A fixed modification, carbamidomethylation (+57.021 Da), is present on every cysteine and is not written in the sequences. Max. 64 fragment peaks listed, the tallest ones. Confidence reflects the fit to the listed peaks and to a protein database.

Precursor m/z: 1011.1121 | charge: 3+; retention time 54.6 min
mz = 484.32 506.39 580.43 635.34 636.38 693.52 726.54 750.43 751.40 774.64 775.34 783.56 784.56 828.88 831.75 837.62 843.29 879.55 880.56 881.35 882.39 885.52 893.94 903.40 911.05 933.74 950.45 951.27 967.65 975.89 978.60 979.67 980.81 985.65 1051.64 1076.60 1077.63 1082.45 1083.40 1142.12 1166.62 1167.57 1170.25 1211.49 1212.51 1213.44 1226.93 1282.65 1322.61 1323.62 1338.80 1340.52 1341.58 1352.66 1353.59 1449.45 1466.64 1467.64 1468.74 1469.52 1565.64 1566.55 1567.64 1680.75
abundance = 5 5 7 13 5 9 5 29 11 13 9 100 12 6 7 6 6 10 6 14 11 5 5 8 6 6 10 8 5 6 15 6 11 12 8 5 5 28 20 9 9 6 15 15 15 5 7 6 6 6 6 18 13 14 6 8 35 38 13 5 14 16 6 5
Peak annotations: {"y4": 506.39, "b5": 580.43, "y5": 635.34, "y5 iso1": 636.38, "b6": 693.52, "b7 or y6": 750.43, "y13^2+": 783.56, "b8": 879.55, "b8 iso1": 880.56, "y7": 881.35, "b16^2+": 911.05, "b9": 950.45, "b10": 1051.64, "y9": 1082.45, "y9 iso1": 1083.40, "b11": 1166.62, "b11 iso1": 1167.57, "y20^2+": 1170.25, "y10": 1211.49, "y11-H2O": 1322.61, "y11-H2O iso1": 1323.62, "y11": 1340.52, "y11 iso1": 1341.58, "b12": 1352.66, "b12 iso1": 1353.59, "b13": 1466.64, "b13 iso1": 1467.64, "y13": 1565.64, "y13 iso1": 1566.55}
First choice: SHLLEIGEATDWNPQEESNMDEETTR (99%)
Modified residues: none
Monoisotopic mass: 3030.3149 Da
Precursor mass error: -0.1 ppm
Matched intensity: 64%
Bond coverage: 14 of 25
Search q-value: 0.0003
Source protein: WW domain-containing protein (TCDM_04339, V5BQZ1)
Location: 680-705
Taxon: Trypanosoma cruzi
Measured neutral mass: 3030.314 Da

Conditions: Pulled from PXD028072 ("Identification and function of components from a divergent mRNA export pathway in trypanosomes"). organism=Trypanosoma cruzi Dm28c. Sample conditions: strain: Dm28c; treatment: pull-down bait TcSub2. Digestion protease: trypsin. Mass spectrometer used: LTQ Orbitrap XL ETD. Fragment masses are of low resolution, good to about 0.5 m/z.